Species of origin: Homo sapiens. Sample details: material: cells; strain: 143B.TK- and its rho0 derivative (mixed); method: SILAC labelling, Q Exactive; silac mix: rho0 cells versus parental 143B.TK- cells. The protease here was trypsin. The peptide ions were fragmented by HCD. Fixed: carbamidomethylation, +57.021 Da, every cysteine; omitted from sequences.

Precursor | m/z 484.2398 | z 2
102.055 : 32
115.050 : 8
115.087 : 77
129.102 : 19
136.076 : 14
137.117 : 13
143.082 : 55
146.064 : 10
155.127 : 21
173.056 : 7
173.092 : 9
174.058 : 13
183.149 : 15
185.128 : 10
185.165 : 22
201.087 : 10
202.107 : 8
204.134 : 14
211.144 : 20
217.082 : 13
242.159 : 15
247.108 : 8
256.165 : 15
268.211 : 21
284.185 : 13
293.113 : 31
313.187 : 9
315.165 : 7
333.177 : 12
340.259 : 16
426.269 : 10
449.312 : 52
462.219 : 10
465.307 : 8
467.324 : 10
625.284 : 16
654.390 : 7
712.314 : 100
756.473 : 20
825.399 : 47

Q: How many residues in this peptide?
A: Number of residues: 8.

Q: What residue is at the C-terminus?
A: K, lysine.

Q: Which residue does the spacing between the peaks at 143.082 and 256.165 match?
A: They sit 113.083 apart, and that matches leucine or isoleucine (L/I) (residue mass 113.084).

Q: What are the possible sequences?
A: [Carbamyl]-VISYEEGK
Estimated probability: 99%

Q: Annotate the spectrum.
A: 102.06 [E immonium], 115.09 [a1+], 129.10 [y1-H2O+], 136.08 [Y immonium], 143.08 [b1+], 204.13 [y2+], 256.17 [b2+], 293.11 [internal YE], 315.17 [y3-H2O+], 333.18 [y3+], 462.22 [y4+], 625.28 [y5+], 712.31 [y6+], 825.40 [y7+]

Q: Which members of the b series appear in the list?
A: b1 and b2.

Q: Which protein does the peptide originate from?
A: GTP-binding protein Rheb (RHEB, Q15382), residues 128 to 135.

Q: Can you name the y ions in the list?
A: y2, y3, y4, y5, y6 and y7.

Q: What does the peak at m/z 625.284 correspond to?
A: m/z 625.284 is labelled y5+, which refers to the last 5 residues (YEEGK), charge 1+.